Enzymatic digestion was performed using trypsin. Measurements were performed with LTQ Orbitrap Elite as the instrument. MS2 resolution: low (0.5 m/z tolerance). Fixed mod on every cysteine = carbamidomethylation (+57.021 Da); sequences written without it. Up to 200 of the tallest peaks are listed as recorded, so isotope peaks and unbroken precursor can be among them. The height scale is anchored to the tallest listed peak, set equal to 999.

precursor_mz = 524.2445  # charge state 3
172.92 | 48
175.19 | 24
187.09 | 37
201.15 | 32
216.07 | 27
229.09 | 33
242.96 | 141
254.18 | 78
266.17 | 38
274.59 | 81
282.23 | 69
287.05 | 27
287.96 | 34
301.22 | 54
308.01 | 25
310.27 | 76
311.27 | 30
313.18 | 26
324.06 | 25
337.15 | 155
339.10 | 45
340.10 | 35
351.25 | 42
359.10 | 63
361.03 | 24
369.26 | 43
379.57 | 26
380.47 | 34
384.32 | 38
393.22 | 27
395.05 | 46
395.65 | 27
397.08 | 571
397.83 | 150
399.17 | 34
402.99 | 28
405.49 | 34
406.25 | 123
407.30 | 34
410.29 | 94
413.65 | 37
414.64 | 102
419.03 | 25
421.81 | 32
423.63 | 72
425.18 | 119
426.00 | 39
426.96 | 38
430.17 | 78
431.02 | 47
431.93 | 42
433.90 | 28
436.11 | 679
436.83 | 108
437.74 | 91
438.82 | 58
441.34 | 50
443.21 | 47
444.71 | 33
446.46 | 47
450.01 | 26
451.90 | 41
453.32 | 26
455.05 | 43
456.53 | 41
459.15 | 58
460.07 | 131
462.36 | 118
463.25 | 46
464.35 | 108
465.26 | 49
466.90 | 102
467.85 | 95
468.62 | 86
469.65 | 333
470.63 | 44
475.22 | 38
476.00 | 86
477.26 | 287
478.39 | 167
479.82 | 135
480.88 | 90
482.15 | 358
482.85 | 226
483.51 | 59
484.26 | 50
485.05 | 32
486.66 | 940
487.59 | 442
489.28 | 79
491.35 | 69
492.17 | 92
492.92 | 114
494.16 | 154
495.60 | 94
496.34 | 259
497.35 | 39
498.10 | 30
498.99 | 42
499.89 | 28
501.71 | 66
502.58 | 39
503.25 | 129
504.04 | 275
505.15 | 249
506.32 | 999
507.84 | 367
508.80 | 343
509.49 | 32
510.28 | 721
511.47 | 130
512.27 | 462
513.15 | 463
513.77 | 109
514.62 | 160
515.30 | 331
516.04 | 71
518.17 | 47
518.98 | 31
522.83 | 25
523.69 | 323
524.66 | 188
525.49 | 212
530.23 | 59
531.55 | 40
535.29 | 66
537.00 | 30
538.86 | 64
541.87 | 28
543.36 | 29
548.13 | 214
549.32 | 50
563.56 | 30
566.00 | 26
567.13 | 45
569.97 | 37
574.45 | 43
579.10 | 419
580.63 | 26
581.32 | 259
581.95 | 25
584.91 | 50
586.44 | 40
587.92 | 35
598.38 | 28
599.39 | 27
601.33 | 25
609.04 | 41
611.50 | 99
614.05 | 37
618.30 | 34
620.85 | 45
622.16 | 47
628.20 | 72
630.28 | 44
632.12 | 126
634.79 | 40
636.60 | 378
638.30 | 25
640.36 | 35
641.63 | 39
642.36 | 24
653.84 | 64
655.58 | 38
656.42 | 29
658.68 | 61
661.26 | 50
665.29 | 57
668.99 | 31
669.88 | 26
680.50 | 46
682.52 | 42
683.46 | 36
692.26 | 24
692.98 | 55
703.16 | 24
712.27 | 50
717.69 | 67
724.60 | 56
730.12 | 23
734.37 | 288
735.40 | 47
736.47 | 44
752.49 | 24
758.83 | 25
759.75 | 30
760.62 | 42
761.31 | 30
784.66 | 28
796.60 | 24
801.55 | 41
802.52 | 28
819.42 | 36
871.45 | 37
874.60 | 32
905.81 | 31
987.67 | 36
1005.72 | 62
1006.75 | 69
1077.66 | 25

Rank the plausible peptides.
EGLDLATHGEAAYHS [confident, 99%]

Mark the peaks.
* 242.96 = y2
* 406.25 = y3
* 477.26 = y4
* 734.37 = y7
* 871.45 = y8
* 436.11 = y8^2
* 486.66 = y9^2
* 579.10 = y11^2
* 636.60 = y12^2
* 187.09 = b2
* 512.27 = b10^2
* 510.28 = b5-H2O
* 581.32 = b6-H2O
* 410.29 = b8-H2O^2
* 503.25 = b10-H2O^2
* 548.13 = y5 or b11^2
* 407.30 = y3 iso1
* 511.47 = b5-H2O iso1
* 735.40 = y7 iso1

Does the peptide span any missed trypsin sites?
None were missed.